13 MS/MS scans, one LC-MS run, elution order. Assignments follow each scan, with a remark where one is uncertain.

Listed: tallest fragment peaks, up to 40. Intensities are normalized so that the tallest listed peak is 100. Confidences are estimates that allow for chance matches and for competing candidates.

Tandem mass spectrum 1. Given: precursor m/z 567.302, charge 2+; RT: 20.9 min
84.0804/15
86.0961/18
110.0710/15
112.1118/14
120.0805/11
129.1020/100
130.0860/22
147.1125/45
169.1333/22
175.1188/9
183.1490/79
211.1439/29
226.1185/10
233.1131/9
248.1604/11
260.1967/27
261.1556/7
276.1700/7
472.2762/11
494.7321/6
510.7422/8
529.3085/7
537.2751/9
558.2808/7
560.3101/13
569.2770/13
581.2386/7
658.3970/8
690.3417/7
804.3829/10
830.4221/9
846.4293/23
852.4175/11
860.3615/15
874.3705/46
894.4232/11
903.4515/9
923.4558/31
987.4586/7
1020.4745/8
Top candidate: [Delta:H(2)C(2)]-ALAGNKEYNK - less likely
Peak annotations:
* 84.0804 = Imm-K-NH3
* 86.0961 = Imm-L/I
* 129.1020 = y1-H2O
* 130.0860 = y1-NH3
* 147.1125 = y1
* 183.1490 = a2
* 211.1439 = b2
* 261.1556 = y2
* 852.4175 = y7
* 923.4558 = y8

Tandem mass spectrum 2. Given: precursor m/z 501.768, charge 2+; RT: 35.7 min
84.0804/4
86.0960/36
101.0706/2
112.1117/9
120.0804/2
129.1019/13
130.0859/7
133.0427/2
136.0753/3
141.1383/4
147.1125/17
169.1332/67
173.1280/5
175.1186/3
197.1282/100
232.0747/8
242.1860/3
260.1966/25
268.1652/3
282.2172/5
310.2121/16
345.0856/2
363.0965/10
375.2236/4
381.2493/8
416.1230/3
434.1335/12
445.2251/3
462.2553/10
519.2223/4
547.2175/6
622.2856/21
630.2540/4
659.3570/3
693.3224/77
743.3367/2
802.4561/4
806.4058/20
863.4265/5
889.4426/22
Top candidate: [Delta:H(2)C(2)]-LGIAC[Carbamidomethyl]SDLK - more likely than not
Peak annotations:
* 84.0804 = Imm-K-NH3
* 86.0960 = Imm-L/I
* 112.1117 = a1
* 129.1019 = y1-H2O
* 130.0859 = y1-NH3
* 133.0427 = Imm-C(cam)
* 147.1125 = y1
* 169.1332 = a2
* 197.1282 = b2
* 232.0747 = int(AC[Carbamidomethyl])
* 242.1860 = y2-H2O
* 260.1966 = y2
* 282.2172 = a3
* 310.2121 = b3
* 345.0856 = int(C[Carbamidomethyl]SD-H2O)
* 363.0965 = int(C[Carbamidomethyl]SD)
* 375.2236 = y3
* 381.2493 = b4
* 434.1335 = int(AC[Carbamidomethyl]SD)
* 445.2251 = y4-NH3
* 462.2553 = y4
* 622.2856 = y5
* 693.3224 = y6
* 743.3367 = b7
* 806.4058 = y7
* 863.4265 = y8

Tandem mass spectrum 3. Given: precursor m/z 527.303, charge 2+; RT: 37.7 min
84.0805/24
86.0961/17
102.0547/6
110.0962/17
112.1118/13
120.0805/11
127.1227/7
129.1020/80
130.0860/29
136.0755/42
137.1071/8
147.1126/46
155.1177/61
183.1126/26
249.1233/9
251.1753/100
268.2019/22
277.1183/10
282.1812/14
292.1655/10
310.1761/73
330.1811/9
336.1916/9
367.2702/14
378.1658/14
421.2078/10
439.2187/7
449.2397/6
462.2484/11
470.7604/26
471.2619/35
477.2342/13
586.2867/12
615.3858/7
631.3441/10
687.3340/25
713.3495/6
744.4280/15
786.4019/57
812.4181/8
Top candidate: [Delta:H(2)C(2)]-IKVTFEYK - highly likely
Calculated mass: 1052.5906 Da
Peak annotations:
* 84.0805 = Imm-K-NH3
* 86.0961 = Imm-L/I
* 102.0547 = Imm-E
* 112.1118 = a1
* 120.0805 = Imm-F
* 129.1020 = y1-H2O
* 130.0860 = y1-NH3
* 136.0755 = Imm-Y
* 147.1126 = y1
* 249.1233 = int(TF)
* 251.1753 = b2-NH3
* 268.2019 = b2
* 277.1183 = int(FE)
* 292.1655 = y2-H2O
* 310.1761 = y2
* 367.2702 = b3
* 378.1658 = int(TFE)
* 421.2078 = y3-H2O
* 439.2187 = y3
* 449.2397 = y7-NH3 2+
* 477.2342 = int(VTFE)
* 586.2867 = y4
* 615.3858 = b5
* 687.3340 = y5
* 744.4280 = b6
* 786.4019 = y6

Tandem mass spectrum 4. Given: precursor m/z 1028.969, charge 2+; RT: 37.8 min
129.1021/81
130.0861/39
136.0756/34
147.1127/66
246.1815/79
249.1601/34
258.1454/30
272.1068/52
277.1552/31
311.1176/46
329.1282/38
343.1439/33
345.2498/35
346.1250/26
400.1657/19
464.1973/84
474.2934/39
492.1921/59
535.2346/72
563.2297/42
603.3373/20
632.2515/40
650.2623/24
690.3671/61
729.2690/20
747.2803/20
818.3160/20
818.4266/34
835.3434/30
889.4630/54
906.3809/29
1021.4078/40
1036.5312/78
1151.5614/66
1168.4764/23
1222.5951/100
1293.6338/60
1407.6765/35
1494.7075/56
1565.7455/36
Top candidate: C[Pyro-carbamidomethyl]KGYASNAADFAQSEEVVK - more likely than not
Peak annotations:
* 129.1021 = y1-H2O
* 130.0861 = y1-NH3
* 136.0756 = Imm-Y
* 147.1127 = y1
* 246.1815 = y2
* 272.1068 = b2
* 311.1176 = b3-H2O
* 329.1282 = b3
* 345.2498 = y3
* 346.1250 = int(SEE)
* 464.1973 = a4
* 474.2934 = y4
* 492.1921 = b4
* 535.2346 = a5
* 563.2297 = b5
* 603.3373 = y5
* 632.2515 = b6-H2O
* 650.2623 = b6
* 690.3671 = y6
* 747.2803 = b7-NH3
* 818.3160 = b8-NH3
* 818.4266 = y7
* 835.3434 = b8
* 889.4630 = y8
* 906.3809 = b9
* 1021.4078 = b10
* 1036.5312 = y9
* 1151.5614 = y10
* 1168.4764 = b11
* 1222.5951 = y11
* 1293.6338 = y12
* 1407.6765 = y13
* 1494.7075 = y14
* 1565.7455 = y15

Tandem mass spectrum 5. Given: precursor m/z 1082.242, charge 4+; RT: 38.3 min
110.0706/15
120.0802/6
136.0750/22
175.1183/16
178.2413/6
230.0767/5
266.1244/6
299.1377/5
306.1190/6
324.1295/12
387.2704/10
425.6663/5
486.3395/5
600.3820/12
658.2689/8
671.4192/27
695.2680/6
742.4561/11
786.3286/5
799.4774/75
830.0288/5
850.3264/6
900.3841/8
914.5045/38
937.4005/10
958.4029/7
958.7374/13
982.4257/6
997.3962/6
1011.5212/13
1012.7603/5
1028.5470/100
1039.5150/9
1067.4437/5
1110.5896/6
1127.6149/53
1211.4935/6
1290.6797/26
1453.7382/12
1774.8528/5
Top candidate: no confident match

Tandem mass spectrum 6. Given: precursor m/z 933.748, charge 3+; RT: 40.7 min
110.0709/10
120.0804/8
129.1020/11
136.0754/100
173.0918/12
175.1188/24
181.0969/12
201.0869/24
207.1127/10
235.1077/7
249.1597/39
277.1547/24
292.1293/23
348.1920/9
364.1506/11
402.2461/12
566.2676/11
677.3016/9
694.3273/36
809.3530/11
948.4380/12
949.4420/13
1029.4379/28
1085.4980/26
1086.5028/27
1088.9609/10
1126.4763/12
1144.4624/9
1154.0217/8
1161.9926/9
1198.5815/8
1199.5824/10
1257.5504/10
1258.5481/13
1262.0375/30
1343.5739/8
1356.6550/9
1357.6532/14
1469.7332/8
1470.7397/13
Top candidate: AEYQFDGNSC[Carbamidomethyl]GTLSAIHEQSSDINR - about even
Peak annotations:
* 110.0709 = Imm-H
* 120.0804 = Imm-F
* 136.0754 = Imm-Y
* 173.0918 = a2
* 175.1188 = y1
* 201.0869 = b2
* 364.1506 = b3
* 402.2461 = y3
* 948.4380 = y8
* 949.4420 = y8 M+1
* 1085.4980 = y9
* 1086.5028 = y9 M+1
* 1198.5815 = y10
* 1199.5824 = y10 M+1
* 1356.6550 = y12
* 1357.6532 = y12 M+1
* 1469.7332 = y13
* 1470.7397 = y13 M+1

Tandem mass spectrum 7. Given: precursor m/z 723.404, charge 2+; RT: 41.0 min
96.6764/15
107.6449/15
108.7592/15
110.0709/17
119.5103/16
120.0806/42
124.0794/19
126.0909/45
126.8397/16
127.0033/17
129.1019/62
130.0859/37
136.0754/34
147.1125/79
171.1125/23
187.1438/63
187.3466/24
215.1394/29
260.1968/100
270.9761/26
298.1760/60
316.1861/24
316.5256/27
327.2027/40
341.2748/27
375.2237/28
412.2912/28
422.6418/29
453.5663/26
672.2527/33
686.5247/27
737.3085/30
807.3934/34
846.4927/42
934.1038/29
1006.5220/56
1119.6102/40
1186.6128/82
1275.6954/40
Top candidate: [Acetyl]-KGVLC[Carbamidomethyl]TITGVDIK - highly likely
Calculated mass: 1444.7960 Da
Peak annotations:
* 129.1019 = y1-H2O
* 130.0859 = y1-NH3
* 147.1125 = y1
* 171.1125 = b1
* 187.1438 = int(TI-CO)
* 215.1394 = int(TI)
* 260.1968 = y2
* 298.1760 = int(TIT-H2O)
* 316.1861 = int(TIT)
* 327.2027 = b3
* 375.2237 = y3
* 846.4927 = y8
* 1006.5220 = y9
* 1119.6102 = y10
* 1186.6128 = b11
* 1275.6954 = y12

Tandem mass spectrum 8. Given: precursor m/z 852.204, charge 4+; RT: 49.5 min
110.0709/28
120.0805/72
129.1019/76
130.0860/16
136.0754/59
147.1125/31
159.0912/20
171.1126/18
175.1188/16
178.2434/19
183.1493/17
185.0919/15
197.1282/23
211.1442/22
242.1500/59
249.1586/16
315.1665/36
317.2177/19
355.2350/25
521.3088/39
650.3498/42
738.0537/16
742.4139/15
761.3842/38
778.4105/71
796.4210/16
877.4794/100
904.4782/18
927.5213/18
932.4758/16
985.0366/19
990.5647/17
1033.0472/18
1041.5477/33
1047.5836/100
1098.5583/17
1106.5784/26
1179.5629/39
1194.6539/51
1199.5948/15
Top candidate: KANAIYLEH[Oxidation]GKPLVFGVDNEFGLVQEGFGLK - less likely; alternatively KANAIYLEHGKP[Oxidation]LVFGVDNEFGLVQEGFGLK - less likely
Peak annotations for the first candidate:
* 110.0709 = Imm-H
* 120.0805 = Imm-F
* 129.1019 = y1-H2O
* 130.0860 = y1-NH3
* 136.0754 = Imm-Y
* 147.1125 = y1
* 171.1126 = int(GL)
* 183.1493 = int(PL-CO)
* 211.1442 = int(PL)
* 317.2177 = y3
* 521.3088 = y5
* 650.3498 = y6
* 738.0537 = b20 3+
* 761.3842 = y7-NH3
* 778.4105 = y7
* 877.4794 = y8
* 927.5213 = b17 2+
* 985.0366 = b18 2+
* 990.5647 = y9
* 1033.0472 = b19-H2O 2+
* 1047.5836 = y10
* 1106.5784 = b20 2+
* 1194.6539 = y11

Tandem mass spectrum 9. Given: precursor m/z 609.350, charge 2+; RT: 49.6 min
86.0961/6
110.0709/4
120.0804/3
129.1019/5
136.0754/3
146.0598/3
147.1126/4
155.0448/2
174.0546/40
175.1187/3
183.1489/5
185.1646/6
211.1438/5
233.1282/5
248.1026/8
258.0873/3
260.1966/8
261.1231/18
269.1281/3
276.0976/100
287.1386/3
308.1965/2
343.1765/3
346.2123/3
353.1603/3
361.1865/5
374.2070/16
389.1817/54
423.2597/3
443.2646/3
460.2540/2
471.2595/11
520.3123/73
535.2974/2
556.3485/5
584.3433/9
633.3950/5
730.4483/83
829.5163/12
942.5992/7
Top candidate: GW[Dioxidation]LVPLPYIK - highly likely
Calculated mass: 1216.6856 Da
Peak annotations:
* 86.0961 = Imm-L/I
* 129.1019 = y1-H2O
* 136.0754 = Imm-Y
* 147.1126 = y1
* 183.1489 = int(PL-CO)
* 211.1438 = int(PL)
* 233.1282 = int(PY-CO)
* 248.1026 = a2
* 258.0873 = b2-H2O
* 260.1966 = y2
* 261.1231 = int(PY)
* 276.0976 = b2
* 308.1965 = int(PLP)
* 361.1865 = a3
* 374.2070 = int(LPY)
* 389.1817 = b3
* 423.2597 = y3
* 471.2595 = int(PLPY)
* 520.3123 = y4
* 584.3433 = int(PLPYI)
* 633.3950 = y5
* 730.4483 = y6
* 829.5163 = y7
* 942.5992 = y8

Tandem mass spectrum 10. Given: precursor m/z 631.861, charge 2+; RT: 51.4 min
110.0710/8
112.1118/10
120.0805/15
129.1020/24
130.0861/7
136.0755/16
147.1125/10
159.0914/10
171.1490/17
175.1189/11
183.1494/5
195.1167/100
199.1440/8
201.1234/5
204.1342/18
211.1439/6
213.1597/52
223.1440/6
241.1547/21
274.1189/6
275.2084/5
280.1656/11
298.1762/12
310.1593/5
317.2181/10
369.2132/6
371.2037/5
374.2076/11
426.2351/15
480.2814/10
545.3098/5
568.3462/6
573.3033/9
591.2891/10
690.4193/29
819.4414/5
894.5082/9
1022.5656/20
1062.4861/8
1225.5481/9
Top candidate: [Delta:H(2)C(2)]-ITGAGFPIYIGK - more likely than not; alternatively [Delta:H(2)C(2)]-ITGAGFPLYIGK - less likely
Peak annotations for the first candidate:
* 112.1118 = a1
* 120.0805 = Imm-F
* 129.1020 = y1-H2O
* 130.0861 = y1-NH3
* 136.0755 = Imm-Y
* 147.1125 = y1
* 183.1494 = int(PI-CO)
* 204.1342 = y2
* 211.1439 = int(PI)
* 213.1597 = a2
* 223.1440 = b2-H2O
* 241.1547 = b2
* 280.1656 = b3-H2O
* 298.1762 = b3
* 317.2181 = y3
* 369.2132 = b4
* 374.2076 = int(PIY)
* 426.2351 = b5
* 480.2814 = y4
* 545.3098 = a6
* 573.3033 = b6
* 690.4193 = y6
* 894.5082 = y8
* 1022.5656 = y10

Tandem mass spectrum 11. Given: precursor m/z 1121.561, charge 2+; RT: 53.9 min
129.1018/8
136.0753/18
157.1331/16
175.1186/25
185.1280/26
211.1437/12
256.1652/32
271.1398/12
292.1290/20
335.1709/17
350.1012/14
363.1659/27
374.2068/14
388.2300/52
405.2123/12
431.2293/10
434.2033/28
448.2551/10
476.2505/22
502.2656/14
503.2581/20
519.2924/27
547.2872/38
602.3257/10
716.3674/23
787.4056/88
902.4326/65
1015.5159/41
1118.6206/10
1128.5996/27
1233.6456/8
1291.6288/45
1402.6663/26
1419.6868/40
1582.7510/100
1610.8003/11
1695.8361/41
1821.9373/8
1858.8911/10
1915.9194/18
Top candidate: AIAAGYIYQM[Dioxidation]LLDANVDNVR - highly likely
Calculated mass: 2241.1100 Da
Peak annotations:
* 136.0753 = Imm-Y
* 157.1331 = a2
* 175.1186 = y1
* 185.1280 = b2
* 256.1652 = b3
* 292.1290 = int(YQ)
* 363.1659 = int(AAGY)
* 388.2300 = y3
* 405.2123 = int(IYQ)
* 503.2581 = y4
* 519.2924 = a6
* 547.2872 = b6
* 602.3257 = y5
* 716.3674 = y6
* 787.4056 = y7
* 902.4326 = y8
* 1015.5159 = y9
* 1128.5996 = y10
* 1291.6288 = y11
* 1402.6663 = y12-NH3
* 1419.6868 = y12
* 1582.7510 = y13
* 1695.8361 = y14
* 1858.8911 = y15
* 1915.9194 = y16

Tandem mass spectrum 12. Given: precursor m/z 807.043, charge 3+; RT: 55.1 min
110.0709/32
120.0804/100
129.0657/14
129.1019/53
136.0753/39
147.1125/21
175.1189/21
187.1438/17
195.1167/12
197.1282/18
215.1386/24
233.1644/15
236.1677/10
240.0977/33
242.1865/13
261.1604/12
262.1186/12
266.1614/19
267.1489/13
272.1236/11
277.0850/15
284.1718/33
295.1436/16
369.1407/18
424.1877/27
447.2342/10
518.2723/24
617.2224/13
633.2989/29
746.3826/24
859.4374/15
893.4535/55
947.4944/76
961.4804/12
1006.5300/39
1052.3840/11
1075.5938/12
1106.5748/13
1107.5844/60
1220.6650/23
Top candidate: not identified

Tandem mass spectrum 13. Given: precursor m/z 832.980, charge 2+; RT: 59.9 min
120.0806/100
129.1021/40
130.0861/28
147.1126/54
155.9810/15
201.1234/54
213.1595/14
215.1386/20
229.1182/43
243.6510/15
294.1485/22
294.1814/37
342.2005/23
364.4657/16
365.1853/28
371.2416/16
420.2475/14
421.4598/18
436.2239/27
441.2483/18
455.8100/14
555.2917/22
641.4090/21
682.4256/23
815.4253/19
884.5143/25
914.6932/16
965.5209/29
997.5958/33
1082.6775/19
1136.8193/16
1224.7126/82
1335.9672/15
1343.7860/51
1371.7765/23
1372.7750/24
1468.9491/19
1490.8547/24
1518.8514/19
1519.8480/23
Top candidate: DIIALRW[Oxidation]LINFFK - more likely than not
Peak annotations:
* 120.0806 = Imm-F
* 129.1021 = y1-H2O
* 130.0861 = y1-NH3
* 147.1126 = y1
* 201.1234 = a2
* 229.1182 = b2
* 294.1814 = y2
* 342.2005 = b3
* 441.2483 = y3
* 555.2917 = y4
* 682.4256 = b6
* 997.5958 = b8
* 1224.7126 = b10
* 1343.7860 = a11
* 1371.7765 = b11
* 1372.7750 = b11 M+1
* 1490.8547 = a12
* 1518.8514 = b12
* 1519.8480 = b12 M+1

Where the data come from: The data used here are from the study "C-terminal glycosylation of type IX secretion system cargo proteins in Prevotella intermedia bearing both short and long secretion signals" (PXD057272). The sample was prepared from Prevotella intermedia ATCC 25611 = DSM 20706. Proteolytic enzyme: trypsin. Acquired on Orbitrap Fusion Lumos.